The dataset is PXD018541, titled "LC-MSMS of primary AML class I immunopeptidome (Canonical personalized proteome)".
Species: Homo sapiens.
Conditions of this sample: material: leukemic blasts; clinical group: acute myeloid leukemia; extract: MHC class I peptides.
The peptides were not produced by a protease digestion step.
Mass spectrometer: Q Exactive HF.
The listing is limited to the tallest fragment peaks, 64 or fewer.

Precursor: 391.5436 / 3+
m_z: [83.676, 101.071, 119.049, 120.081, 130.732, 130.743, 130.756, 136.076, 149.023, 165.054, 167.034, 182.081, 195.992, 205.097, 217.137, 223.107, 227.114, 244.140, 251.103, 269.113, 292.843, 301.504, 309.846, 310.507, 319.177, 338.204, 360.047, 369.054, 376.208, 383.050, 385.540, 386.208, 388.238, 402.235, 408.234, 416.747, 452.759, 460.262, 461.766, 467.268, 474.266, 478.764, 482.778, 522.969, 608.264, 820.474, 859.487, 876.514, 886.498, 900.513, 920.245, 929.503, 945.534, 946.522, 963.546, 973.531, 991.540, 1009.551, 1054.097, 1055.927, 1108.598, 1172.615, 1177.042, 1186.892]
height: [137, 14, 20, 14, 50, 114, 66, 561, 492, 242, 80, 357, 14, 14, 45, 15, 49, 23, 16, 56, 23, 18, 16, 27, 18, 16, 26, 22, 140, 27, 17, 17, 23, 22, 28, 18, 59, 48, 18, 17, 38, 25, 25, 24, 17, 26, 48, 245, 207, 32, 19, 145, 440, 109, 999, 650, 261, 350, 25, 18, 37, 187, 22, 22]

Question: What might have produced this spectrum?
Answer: SRFKRQTSY [99%]

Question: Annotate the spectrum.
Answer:
mz,ion
182.081,y1
269.113,y2
244.140,b2
338.204,b5²⁺
402.235,b6²⁺
452.759,b7²⁺
991.540,b8
251.103,y2-H2O
227.114,b2-NH3
886.498,b7-H2O
973.531,b8-H2O
963.546,a8
385.540,precursor-H2O³⁺
1172.615,precursor
101.071,Imm-Q
120.081,Imm-F
136.076,Imm-Y

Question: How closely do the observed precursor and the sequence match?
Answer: The m/z calculates to 391.5439, so the error is -0.7 ppm.

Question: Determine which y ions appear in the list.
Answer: y1 and y2.

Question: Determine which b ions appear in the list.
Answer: b2, b5, b6, b7 and b8.